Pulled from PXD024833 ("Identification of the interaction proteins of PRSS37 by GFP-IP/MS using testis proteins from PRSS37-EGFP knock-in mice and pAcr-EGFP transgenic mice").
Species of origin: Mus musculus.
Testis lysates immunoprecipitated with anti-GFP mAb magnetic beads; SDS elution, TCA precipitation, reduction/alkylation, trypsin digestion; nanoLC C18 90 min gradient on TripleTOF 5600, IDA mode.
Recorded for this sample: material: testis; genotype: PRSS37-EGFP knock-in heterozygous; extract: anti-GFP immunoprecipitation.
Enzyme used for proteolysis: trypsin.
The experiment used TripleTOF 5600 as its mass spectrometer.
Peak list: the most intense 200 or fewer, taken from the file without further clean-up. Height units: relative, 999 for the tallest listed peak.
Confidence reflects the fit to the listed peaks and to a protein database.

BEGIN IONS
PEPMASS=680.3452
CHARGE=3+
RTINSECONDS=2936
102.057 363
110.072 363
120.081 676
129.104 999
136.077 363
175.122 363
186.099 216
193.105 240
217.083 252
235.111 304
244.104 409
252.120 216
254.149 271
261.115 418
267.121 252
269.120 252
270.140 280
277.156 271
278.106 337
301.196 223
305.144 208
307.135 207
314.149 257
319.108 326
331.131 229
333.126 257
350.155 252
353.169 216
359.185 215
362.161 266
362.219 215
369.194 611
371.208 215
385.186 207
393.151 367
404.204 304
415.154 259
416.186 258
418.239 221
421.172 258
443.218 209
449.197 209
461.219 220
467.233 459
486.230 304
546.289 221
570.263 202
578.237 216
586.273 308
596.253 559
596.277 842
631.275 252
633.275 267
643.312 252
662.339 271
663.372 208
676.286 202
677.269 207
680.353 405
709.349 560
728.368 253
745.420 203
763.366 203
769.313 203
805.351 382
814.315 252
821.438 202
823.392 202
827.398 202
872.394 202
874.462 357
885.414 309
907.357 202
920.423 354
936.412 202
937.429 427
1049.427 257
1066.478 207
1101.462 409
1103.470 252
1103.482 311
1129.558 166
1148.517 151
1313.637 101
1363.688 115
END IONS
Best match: IKFLENEVENNIEYER (prob. 99%)
PTMs: none | Elemental formula: C90H139N23O31 | Calculated monoisotopic mass: 2038.0007 Da | Mass error: +6.4 ppm | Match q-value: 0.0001 | From protein: Coiled-coil domain-containing protein 39 (Ccdc39, Q9D5Y1) | Neutral mass: 2038.014 Da
Annotation: 175.12 [y1] | 467.23 [y3] | 596.28 [y4] | 709.35 [y5] | 823.39 [y6] | 937.43 [y7] | 1066.48 [y8] | 745.42 [b6] | 874.46 [b7] | 920.42 [y7-17] | 1148.52 [y9-17] | 1313.64 [b11-17] | 120.08 [immonium F] | 136.08 [immonium Y]